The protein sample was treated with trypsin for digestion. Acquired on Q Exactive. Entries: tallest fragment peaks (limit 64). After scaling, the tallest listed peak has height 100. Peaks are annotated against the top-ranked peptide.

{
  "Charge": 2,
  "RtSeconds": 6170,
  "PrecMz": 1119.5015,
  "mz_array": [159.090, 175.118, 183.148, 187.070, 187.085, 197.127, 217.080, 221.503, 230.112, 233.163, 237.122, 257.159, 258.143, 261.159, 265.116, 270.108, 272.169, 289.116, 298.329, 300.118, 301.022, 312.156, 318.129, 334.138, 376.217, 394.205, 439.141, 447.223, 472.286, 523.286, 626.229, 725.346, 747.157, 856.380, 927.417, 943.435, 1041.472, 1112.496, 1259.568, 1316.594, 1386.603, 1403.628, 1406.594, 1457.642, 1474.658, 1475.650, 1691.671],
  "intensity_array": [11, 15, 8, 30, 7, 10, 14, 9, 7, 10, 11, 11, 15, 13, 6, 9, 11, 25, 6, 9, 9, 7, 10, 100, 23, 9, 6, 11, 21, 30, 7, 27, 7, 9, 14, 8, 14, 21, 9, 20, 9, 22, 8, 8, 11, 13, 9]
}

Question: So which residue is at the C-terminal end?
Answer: Lysine, written K.

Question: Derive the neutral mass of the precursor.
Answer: Take the m/z, subtract 1.00728, multiply what remains by 2, and you get 2236.988 Da.

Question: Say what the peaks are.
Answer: 376.217 y3 +TQK, 523.286 y4 +F, 725.346 y6 +SD, 856.380 y7 +M, 927.417 y8 +A, 1041.472 y9 +N, 1112.496 y10 +A, 1259.568 y11 +F, 1316.594 y12 +G, 1403.628 y13 +S, 1474.658 y14 +A, 187.070 b2 +DA, 334.138 b3 +F, 447.223 b4 +I, 257.159 y2-H2O, 258.143 y2-NH3, 1386.603 y13-NH3, 1457.642 y14-NH3, 217.080 internal TD, 230.112 internal TQ, 233.163 internal FI-CO, 261.159 internal FI, 300.118 internal TDT-H2O, 318.129 internal TDT, 1475.650 y14 13C

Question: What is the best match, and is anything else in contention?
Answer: DAFITDTASGFANAMSDFTQK
Confidence: secure, 99%

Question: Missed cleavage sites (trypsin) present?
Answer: The peptide contains none.

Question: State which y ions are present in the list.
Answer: y3, y4, y6, y7, y8, y9, y10, y11, y12, y13 and y14.